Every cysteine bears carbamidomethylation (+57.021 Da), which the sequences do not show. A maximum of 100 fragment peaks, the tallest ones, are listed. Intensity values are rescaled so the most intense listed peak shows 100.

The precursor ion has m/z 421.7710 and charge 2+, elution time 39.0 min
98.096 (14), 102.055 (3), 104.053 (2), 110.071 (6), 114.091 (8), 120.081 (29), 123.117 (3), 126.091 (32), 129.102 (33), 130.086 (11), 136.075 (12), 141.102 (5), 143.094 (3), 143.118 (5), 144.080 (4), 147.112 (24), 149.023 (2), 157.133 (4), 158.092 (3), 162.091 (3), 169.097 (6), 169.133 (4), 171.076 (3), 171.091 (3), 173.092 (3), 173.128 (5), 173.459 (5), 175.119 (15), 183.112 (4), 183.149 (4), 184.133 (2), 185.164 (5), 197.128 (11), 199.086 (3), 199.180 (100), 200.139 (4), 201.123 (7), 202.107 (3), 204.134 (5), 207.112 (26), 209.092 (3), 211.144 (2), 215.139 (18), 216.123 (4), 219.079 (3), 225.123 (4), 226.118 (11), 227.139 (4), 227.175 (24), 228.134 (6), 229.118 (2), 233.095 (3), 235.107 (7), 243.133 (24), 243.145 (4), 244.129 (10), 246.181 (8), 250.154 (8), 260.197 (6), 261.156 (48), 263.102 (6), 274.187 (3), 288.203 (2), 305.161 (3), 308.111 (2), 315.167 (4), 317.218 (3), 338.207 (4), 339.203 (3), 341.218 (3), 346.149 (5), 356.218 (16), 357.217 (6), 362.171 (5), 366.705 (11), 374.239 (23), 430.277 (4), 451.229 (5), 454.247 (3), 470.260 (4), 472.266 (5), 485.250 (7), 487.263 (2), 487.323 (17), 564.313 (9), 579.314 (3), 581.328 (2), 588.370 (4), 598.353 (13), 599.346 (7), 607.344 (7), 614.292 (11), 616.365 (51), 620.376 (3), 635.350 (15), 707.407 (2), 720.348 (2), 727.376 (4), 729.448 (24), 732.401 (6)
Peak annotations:
147.112: y1 +K
261.156: y2 +N
374.239: y3 +L
487.323: y4 +I
616.365: y5 +E
729.448: y6 +I
227.175: b2 +LI
356.218: b3 +E
129.102: y1-H2O
130.086: y1-NH3
243.145: y2-H2O
244.129: y2-NH3
357.217: y3-NH3
598.353: y5-H2O
338.207: b3-H2O
199.180: a2
200.139: internal LN-CO
215.139: internal IE-CO
225.123: internal IE-H2O
228.134: internal LN
243.133: internal IE
341.218: internal ILN
470.260: internal EILN
102.055: imm E
Candidate sequences:
  LIEILNK 65%
  ILELLGGK 5%
  LIELLGGK 5%
  LLELIGGK 5%
Observed mass: 841.527 Da

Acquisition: Digestion was done with trypsin. Instrument: Orbitrap Fusion (fragmentation by HCD).